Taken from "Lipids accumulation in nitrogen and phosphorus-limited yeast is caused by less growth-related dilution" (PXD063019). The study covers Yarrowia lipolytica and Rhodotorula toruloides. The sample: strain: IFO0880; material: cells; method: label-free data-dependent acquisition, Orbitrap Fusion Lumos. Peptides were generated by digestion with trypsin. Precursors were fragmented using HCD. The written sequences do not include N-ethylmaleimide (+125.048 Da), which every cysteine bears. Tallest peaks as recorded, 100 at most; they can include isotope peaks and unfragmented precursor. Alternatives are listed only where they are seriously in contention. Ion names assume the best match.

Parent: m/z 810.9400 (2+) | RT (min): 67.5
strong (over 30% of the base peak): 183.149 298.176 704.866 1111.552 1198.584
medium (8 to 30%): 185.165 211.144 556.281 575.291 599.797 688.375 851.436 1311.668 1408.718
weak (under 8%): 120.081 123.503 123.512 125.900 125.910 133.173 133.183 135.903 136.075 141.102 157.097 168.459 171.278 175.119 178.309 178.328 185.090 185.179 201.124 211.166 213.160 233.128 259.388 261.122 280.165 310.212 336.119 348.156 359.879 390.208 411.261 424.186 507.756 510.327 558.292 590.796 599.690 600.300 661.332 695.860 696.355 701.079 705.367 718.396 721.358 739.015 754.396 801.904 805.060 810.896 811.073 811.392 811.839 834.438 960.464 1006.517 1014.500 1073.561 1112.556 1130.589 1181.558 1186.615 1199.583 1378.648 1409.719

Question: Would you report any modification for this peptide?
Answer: None.

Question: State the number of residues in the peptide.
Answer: Length: 14 residues.

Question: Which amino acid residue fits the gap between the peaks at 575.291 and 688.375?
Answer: Measured gap 113.084 versus residue mass 113.084: a match to leucine or isoleucine (L/I).

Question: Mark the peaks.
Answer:
m/z 175.119: y1
m/z 390.208: y3
m/z 575.291: y5
m/z 688.375: y6
m/z 851.436: y7
m/z 1014.500: y8
m/z 507.756: y8^2+
m/z 1111.552: y9
m/z 556.281: y9^2+
m/z 1198.584: y10
m/z 599.797: y10^2+
m/z 1311.668: y11
m/z 1408.718: y12
m/z 704.866: y12^2+
m/z 754.396: y13^2+
m/z 213.160: b2
m/z 310.212: b3
m/z 510.327: b5
m/z 1181.558: y10-NH3
m/z 590.796: y10-H2O^2+
m/z 695.860: y12-H2O^2+
m/z 185.165: a2
m/z 157.097: internal SP-CO
m/z 183.149: internal PI-CO
m/z 185.090: internal SP
m/z 201.124: internal IS
m/z 211.144: internal PI
m/z 233.128: internal PY-CO
m/z 261.122: internal PY
m/z 280.165: internal PIS-H2O
m/z 298.176: internal PIS
m/z 348.156: internal SPY
m/z 424.186: internal PYY
m/z 558.292: internal PISPY
m/z 721.358: internal PISPYY
m/z 136.075: immonium Y
m/z 600.300: y10^2+ isotope
m/z 696.355: y12-H2O^2+ isotope
m/z 705.367: y12^2+ isotope
m/z 1112.556: y9 isotope
m/z 1199.583: y10 isotope
m/z 1409.719: y12 isotope

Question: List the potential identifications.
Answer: LVPISPYYLGQTNR [firm, 99%]

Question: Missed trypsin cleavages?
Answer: Missed cleavages: none.

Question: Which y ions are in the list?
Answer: y1, y3, y5, y6, y7, y8, y9, y10, y11, y12 and y13.

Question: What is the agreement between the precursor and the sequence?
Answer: m/z (calc) = 810.9408; error = -1.0 ppm.

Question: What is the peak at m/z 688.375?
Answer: The ion y6 gives the peak at m/z 688.375; it corresponds to the last 6 residues (LGQTNR), charge 1+.